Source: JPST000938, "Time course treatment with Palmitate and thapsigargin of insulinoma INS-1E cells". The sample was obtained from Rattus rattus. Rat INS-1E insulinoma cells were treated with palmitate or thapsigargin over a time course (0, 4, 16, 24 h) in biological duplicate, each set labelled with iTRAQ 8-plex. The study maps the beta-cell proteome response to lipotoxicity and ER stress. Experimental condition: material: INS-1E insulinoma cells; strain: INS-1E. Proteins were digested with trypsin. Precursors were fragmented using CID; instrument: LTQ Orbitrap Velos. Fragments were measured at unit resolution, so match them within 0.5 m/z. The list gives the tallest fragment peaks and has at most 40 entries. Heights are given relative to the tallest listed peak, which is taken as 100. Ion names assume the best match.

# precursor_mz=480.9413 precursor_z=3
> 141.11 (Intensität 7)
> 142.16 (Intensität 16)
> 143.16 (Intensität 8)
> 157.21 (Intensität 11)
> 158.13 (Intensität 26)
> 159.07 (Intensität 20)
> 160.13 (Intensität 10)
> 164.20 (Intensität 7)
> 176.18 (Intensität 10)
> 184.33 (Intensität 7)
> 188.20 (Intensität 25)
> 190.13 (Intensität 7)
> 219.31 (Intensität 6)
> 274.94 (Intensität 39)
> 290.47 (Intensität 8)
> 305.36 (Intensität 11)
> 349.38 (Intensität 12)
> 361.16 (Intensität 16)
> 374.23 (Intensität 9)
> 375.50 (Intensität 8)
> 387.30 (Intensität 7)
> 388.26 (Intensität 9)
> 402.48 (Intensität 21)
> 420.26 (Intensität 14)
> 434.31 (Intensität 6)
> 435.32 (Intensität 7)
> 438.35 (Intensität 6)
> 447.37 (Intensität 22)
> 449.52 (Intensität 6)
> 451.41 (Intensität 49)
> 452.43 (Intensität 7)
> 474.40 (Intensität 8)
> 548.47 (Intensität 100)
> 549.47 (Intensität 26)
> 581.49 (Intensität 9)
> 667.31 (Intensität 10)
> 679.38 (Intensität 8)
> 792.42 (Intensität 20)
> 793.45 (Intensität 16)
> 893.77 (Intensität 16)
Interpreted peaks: 548.47 = y4 or b2 | 274.94 = y4^2+ | 158.13 = y1-NH3 | 447.37 = y7^2+ or b5^2+ | 792.42 = b4 | 893.77 = y7 or b5 | 420.26 = b1 | 305.36 = y2-NH3 | 157.21 = y1-H2O | 435.32 = y3
Proposed peptide: (itraq8)-DQPFTILFR
Assignment confidence: 70%